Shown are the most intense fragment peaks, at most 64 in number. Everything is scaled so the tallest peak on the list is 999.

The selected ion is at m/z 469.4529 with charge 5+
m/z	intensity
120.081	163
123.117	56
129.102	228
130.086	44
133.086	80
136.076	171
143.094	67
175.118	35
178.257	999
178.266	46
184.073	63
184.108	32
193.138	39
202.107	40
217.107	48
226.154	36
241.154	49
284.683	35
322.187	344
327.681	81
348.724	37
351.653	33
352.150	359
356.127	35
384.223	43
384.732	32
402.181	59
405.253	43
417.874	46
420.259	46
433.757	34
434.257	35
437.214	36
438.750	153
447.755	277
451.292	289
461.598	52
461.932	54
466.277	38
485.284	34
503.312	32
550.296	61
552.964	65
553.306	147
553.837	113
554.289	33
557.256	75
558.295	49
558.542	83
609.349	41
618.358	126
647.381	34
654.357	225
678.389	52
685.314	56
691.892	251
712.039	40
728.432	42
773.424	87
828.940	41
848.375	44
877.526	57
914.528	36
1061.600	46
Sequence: LPKDTDQYFETKAKKLDFR
Confidence: 0.99
Other candidates: none
Modified residues: none | Chemical formula: C107H167N27O32 | Calculated monoisotopic mass: 2342.2270 Da | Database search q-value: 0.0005 | Protein: Very large A-kinase anchor protein (CRYBG3, Q68DQ2) | Precursor neutral mass: 2342.228 Da | Residues the ladder does not order: L1-Q7, A13-K14
Ion assignments:
ion	m/z
y1 +R	175.118
y2 +F	322.187
y3 +D	437.214
y4 +L	550.296
y5 +K	678.389
y7 +AK	877.526
y8++ +K	503.312
y9++ +T	553.837
y10++ +E	618.358
y11++ +F	691.892
y11+++	461.598
y12++ +Y	773.424
y10-H2O++	609.349
y13-NH3++	828.940
internal PKDTD	557.256
internal PKDTDQ	685.314
imm. F	120.081
imm. Y	136.076
y11+++ iso1	461.932

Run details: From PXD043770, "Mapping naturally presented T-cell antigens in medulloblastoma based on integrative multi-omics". Organism of origin: Homo sapiens. Conditions of this sample: material: brain tumor tissue; clinical group: medulloblastoma; extract: HLA class II immunoprecipitation (Tü39 and L243). No protease was added before measurement. Run on Orbitrap Fusion Lumos, fragmented with HCD.